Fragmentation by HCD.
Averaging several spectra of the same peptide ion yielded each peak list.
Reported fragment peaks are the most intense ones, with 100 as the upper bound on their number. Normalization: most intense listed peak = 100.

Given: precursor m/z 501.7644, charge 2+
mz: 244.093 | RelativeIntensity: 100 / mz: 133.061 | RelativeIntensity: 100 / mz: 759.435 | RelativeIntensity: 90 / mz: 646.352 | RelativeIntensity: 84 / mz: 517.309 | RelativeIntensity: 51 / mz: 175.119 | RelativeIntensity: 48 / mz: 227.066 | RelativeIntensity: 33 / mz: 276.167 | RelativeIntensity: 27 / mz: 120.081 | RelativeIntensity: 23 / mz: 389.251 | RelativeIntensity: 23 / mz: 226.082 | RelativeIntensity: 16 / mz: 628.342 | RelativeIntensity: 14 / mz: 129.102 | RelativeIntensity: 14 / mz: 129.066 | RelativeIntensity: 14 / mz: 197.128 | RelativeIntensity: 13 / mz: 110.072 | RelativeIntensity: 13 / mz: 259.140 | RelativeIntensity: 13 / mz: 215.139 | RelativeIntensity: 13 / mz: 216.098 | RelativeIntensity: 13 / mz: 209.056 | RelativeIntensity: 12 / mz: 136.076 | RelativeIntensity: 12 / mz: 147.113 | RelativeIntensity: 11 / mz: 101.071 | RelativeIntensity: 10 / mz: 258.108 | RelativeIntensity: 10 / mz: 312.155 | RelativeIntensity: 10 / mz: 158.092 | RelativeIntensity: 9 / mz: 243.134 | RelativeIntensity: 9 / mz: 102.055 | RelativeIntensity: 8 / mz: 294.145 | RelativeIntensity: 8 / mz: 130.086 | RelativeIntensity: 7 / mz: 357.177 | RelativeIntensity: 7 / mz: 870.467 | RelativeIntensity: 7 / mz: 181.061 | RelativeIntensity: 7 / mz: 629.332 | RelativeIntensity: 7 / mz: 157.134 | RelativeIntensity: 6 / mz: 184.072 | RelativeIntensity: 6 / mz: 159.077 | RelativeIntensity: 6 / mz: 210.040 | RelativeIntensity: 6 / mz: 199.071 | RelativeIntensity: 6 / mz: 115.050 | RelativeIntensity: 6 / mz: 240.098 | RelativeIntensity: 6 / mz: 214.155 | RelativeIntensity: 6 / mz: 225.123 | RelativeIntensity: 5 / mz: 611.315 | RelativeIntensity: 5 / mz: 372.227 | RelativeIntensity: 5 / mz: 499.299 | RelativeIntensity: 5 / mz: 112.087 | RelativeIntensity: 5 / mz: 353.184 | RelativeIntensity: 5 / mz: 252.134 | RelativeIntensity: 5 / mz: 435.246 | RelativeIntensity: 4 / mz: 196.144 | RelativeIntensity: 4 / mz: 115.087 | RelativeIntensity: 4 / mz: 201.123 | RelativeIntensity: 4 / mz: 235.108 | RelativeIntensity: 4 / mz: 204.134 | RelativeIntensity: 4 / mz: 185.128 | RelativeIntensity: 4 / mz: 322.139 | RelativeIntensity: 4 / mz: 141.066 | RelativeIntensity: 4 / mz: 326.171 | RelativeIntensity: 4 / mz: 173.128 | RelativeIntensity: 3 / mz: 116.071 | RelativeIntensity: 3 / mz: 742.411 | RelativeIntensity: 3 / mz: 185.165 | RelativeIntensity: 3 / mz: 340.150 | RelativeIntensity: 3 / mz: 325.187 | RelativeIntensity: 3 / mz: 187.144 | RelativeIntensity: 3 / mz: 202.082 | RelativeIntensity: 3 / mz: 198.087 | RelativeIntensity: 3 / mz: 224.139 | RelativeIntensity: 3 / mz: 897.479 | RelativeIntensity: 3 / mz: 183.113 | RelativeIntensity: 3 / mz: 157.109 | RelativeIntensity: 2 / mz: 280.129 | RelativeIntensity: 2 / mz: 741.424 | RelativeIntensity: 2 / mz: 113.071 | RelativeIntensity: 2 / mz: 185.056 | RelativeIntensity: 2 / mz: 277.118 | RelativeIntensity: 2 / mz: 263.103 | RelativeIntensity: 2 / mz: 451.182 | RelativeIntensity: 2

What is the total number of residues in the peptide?
Peptide length = 8 residues.

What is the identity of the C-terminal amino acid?
Arginine, written R.

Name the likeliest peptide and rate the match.
- DQLEQITR (prob. 99%)

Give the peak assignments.
175.12 y1
276.17 y2
389.25 y3
517.31 y4
646.35 y5
759.44 y6
244.09 b2
357.18 b3
157.11 y1-H2O
158.09 y1-NH3
259.14 y2-NH3
372.23 y3-NH3
499.30 y4-H2O
628.34 y5-H2O
741.42 y6-H2O
742.41 y6-NH3
870.47 y7-NH3
435.25 y7-H2O++
226.08 b2-H2O
227.07 b2-NH3
340.15 b3-NH3
216.10 a2
187.14 internal IT-CO
197.13 internal IT-H2O
215.14 internal IT
225.12 internal LE-H2O
240.10 internal EQ-H2O
243.13 internal LE
258.11 internal EQ
101.07 imm Q
102.06 imm E
112.09 imm R-NH3

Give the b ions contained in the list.
b2 and b3.

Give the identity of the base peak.
The signal at m/z 244.093 corresponds to b2, namely the first 2 residues (DQ), charge 1+.

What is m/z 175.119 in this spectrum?
m/z: 175.119 | Ion: y1 | Description: the last residue (R), charge 1+

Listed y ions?
y1, y2, y3, y4, y5 and y6.